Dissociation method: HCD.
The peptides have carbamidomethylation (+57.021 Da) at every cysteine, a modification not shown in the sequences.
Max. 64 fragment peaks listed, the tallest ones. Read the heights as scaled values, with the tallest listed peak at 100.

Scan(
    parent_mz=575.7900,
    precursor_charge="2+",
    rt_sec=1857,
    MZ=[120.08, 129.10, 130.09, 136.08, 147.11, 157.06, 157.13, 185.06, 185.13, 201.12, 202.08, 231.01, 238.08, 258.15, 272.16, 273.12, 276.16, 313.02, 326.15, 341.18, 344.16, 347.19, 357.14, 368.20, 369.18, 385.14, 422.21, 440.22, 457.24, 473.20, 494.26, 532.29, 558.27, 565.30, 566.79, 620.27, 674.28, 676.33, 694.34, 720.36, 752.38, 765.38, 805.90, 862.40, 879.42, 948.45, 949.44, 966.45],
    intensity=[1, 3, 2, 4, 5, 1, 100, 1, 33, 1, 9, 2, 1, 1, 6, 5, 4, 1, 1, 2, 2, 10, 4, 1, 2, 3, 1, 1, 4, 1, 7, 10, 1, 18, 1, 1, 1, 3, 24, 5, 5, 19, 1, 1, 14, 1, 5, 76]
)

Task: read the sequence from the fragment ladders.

With m/z 575.7900 and charge 2+, the precursor has a neutral mass of 1149.565 Da.

y series, C-terminal residue first, counted from water plus a proton (19.018):
y1 147.11: +128.09 = K
y2 276.16: +129.05 = E
y3 347.19: +71.03 = A
y4 494.26: +147.07 = F
y5 565.30: +71.04 = A
y6 694.34: +129.04 = E
y7 765.38: +71.04 = A
y8 879.42: +114.04 = N
y9 966.45: +87.03 = S
From the last y ion to the whole peptide (MH+): 184.12 = a gap that fits A + L/I (order open)

b-ion series, N-terminus onward, starting at 1.007 (a proton):
b2 185.13: +184.12 = a gap that fits A + L/I (order open)
b3 272.16: +87.03 = S
b5 457.24: +185.08 = a gap that fits A + N, or G + Q (order open)

These steps get as far as (184.12 Da)SNAEAFAEK, leaving the gaps open.

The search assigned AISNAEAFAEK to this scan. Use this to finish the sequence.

The gap of 184.12 is AI, calculated 184.121.
Calculated mass 1149.567 Da; observed 1149.565 Da.

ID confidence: secure
Fragment assignments:
120.08  F immonium
129.10  y1-H2O
130.09  y1-NH3
147.11  y1
157.13  a2
185.13  b2
201.12  int(IS)
202.08  int(SN)
258.15  y2-H2O
272.16  b3
273.12  int(SNA)
276.16  y2
347.19  y3
368.20  b4-H2O
369.18  b4-NH3
440.22  y8 2+
457.24  b5
494.26  y4
565.30  y5
566.79  parent-H2O 2+
676.33  y6-H2O
694.34  y6
765.38  y7
862.40  y8-NH3
879.42  y8
948.45  y9-H2O
949.44  y9-NH3
966.45  y9